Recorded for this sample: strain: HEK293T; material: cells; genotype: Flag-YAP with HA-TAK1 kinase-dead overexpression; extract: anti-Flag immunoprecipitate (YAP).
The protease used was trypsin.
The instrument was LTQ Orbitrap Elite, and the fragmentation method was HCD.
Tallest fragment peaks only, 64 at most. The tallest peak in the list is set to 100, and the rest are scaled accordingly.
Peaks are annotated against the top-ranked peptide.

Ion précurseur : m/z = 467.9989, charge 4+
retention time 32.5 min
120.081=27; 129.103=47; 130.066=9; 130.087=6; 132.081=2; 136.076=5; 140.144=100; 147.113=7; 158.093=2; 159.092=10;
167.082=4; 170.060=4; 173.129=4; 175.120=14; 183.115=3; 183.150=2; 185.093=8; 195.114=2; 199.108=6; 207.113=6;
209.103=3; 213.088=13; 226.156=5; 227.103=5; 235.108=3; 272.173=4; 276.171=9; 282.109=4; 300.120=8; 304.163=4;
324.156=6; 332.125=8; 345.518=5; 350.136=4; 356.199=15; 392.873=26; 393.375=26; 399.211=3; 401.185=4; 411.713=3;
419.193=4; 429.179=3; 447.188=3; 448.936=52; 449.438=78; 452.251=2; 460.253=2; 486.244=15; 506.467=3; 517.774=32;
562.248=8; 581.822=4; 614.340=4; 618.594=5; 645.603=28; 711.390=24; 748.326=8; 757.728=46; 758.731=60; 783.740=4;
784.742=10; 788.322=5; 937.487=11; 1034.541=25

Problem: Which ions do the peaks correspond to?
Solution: y1+ +R 175.12, y3+ +HS 399.21, y4+ +S 486.24, y5+ +K 614.34, y6+ +P 711.39, y6++ 356.20, y8+ +PE 937.49, y9+ +P 1034.54, y9++ 517.77, y9+++ 345.52, y10++ +K 581.82, y1-NH3+ 158.09, y7-H2O++ 411.71, a2+ 183.15, internal-PDS-H2O 282.11, internal-PDS 300.12, internal-PPE 324.16, internal-DSF-H2O 332.13, internal-DSF 350.14, internal-PDSF 447.19, internal-KPPE 452.25, imm F 120.08

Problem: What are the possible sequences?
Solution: LPDSFFKPPEPKSHSR, 99%

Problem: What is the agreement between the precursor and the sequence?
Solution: Computed m/z 467.9968, giving +4.5 ppm error.

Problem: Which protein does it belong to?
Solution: Transcriptional coactivator YAP1 (YAP1, P46937), residues 91 to 106.

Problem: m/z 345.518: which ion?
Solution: Ion: y9+++. m/z: 345.518. Corresponds to the last 9 residues (PPEPKSHSR), charge 3+.